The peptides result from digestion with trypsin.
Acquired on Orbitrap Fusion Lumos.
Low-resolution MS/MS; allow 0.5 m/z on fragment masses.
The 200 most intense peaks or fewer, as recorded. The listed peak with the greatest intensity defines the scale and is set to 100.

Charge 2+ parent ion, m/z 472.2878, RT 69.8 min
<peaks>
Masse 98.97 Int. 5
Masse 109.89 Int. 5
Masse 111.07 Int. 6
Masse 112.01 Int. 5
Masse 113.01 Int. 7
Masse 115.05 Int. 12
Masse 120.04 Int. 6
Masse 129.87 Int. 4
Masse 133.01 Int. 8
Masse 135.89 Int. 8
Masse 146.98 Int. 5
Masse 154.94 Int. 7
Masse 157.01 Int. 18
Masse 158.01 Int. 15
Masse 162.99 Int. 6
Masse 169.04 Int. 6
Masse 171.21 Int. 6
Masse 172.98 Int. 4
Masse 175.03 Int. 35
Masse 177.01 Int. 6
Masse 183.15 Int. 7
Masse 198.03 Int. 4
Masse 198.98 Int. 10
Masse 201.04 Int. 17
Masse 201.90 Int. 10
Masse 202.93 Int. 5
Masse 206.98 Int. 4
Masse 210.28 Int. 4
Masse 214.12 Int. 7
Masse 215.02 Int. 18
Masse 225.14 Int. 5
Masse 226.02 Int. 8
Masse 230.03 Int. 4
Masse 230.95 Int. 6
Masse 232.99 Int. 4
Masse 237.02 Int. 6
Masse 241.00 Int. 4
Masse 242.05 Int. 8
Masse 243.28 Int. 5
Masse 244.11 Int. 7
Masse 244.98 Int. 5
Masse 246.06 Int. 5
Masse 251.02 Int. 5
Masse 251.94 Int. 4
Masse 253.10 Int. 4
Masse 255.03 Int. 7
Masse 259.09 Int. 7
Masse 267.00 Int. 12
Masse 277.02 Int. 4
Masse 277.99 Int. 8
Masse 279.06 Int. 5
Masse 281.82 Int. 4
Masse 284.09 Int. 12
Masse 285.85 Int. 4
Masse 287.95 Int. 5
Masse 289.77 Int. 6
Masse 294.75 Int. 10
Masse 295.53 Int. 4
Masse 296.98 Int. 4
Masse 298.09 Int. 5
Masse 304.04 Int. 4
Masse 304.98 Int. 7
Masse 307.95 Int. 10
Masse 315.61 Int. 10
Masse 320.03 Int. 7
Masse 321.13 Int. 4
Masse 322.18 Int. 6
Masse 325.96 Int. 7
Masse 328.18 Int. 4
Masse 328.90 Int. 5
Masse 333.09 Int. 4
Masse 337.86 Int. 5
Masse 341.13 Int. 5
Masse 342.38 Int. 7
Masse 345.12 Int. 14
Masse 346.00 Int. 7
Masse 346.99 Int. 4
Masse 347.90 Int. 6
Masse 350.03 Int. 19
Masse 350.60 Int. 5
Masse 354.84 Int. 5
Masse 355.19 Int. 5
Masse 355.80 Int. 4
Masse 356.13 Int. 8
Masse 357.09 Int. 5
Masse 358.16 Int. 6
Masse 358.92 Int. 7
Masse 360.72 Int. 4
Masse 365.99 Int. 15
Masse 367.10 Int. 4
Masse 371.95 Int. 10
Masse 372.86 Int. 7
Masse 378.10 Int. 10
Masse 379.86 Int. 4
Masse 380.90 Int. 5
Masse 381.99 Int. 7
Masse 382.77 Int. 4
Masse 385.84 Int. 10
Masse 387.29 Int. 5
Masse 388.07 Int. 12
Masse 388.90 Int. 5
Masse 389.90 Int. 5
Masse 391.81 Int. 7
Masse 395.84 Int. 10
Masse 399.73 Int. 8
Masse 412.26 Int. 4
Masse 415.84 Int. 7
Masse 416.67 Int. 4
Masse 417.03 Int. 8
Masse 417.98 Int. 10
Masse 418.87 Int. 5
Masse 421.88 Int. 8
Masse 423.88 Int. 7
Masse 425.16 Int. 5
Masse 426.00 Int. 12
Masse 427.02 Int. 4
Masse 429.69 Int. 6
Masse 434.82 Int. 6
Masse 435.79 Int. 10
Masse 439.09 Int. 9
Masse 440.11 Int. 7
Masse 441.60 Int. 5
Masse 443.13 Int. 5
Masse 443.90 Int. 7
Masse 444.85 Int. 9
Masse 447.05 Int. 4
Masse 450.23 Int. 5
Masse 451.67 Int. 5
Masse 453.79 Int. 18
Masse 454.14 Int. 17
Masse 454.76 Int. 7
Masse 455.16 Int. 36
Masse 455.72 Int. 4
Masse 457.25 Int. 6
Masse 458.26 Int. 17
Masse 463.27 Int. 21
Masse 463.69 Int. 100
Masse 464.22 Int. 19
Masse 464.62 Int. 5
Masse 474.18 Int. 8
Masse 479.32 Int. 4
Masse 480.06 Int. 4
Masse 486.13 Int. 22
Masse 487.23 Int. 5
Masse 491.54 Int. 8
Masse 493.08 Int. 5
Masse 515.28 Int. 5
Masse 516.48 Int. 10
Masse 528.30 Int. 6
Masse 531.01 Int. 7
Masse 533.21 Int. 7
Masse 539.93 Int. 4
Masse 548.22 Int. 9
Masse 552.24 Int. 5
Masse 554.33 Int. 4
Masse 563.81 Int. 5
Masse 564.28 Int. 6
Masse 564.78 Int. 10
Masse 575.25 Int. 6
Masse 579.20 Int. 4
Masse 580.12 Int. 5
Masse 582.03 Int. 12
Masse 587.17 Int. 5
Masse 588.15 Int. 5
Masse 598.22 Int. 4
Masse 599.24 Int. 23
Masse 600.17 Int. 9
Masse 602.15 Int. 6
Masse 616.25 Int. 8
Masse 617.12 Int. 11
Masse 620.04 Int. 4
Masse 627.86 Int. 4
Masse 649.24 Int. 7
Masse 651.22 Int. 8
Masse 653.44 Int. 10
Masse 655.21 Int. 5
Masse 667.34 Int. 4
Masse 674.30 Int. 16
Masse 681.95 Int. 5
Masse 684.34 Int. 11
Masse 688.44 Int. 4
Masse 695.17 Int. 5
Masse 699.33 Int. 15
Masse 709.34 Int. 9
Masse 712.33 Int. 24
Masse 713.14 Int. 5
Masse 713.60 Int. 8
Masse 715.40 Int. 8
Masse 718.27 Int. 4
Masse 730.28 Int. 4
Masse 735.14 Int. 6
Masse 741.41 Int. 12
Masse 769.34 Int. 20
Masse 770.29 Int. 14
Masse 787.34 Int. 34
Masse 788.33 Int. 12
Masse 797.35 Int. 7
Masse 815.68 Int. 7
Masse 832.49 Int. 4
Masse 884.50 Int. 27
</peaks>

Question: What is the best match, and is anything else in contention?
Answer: RLSELLGR (prob. 99%)

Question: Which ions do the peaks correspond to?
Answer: y1 175.03; y3 345.12; y4 458.26; y6 674.30; y7 787.34; b4 486.13; b5 599.24; b6 712.33; b7 769.34; y1-H2O 157.01; y2-NH3 215.02; b2-NH3 253.10; a2 242.05; p-H2O(2+) 463.27; b4+i 487.23; b5+i 600.17; b6+i 713.14; y7+i 788.33